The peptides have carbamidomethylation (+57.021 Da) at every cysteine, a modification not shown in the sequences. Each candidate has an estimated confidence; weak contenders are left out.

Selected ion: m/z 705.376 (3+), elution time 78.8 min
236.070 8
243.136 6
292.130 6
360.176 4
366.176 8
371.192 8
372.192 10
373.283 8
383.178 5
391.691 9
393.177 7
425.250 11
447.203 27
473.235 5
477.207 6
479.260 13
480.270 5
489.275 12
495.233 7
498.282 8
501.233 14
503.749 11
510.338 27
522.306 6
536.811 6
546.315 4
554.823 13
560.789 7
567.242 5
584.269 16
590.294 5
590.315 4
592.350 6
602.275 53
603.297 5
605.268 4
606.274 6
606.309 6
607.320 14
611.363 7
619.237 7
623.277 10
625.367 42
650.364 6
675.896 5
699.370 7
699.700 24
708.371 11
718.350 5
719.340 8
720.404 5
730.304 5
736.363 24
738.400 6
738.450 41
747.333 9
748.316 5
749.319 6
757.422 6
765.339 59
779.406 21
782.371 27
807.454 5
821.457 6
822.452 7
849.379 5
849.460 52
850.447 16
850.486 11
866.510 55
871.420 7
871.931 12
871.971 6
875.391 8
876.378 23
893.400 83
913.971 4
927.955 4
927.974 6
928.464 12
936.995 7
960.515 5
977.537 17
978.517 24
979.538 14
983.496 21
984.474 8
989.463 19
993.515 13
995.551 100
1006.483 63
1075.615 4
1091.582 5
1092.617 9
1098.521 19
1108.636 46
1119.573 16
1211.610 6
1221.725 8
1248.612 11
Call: KNEETYQLLEQLDHILK [0.99]
PTMs: none
Molecular formula: C94H152N24O31
Calculated monoisotopic mass: 2113.1055 Da
Intensity explained: 67%
Backbone bonds with an ion: 14 of 16
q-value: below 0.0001
Residues the ladder does not order: N2-E3, L16-K17
Identified fragments: y8 at 995.551, b7 at 893.400, b8 at 1006.483, b6 at 765.339, y7 at 866.510, b5 at 602.275, y9 at 1108.636, y5 at 625.367, y6 at 738.450, y4 at 510.338, b7^2+ at 447.203, y8-17 at 978.517, precursor-17^3+ at 699.700, b7-17 at 876.378, b8-17 at 989.463, y8-18 at 977.537, b9 at 1119.573, b5-18 at 584.269, b4 at 501.233, internal LDHI at 479.260, y16^2+ at 993.515, y9^2+ at 554.823, y8-18^2+ at 489.275, b10 at 1248.612, y7-17^2+ at 425.250, b8^2+ at 503.749, b3 at 372.192, b6-18 at 747.333, y3 at 373.283, y10 at 1221.725, y8^2+ at 498.282, internal LDH at 366.176, internal LEQ at 371.192, b7-18 at 875.391, precursor-18^3+ at 699.370, y10^2+ at 611.363, internal TYQ at 393.177, b8-17^2+ at 495.233, b14^2+ at 871.420, b15^2+ at 927.974, y14^2+ at 871.971, internal YQ at 292.130, internal LE at 243.136, b6^2+ at 383.178, b6-17 at 748.316, a4 at 473.235, y13^2+ at 807.454, y9-17^2+ at 546.315
Looks chimeric with: AELDGFEQLFSR [z=2] - y4 at 522.306, y5 at 650.364, y6 at 779.406, y8 at 983.496, y9 at 1098.521, y10 at 1211.610

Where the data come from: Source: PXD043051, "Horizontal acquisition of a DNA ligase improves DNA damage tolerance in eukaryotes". Sample organism: Adineta vaga. The sample: material: whole animal soluble protein extract. The enzyme used for digestion was trypsin. Note that the instrument was timsTOF Pro.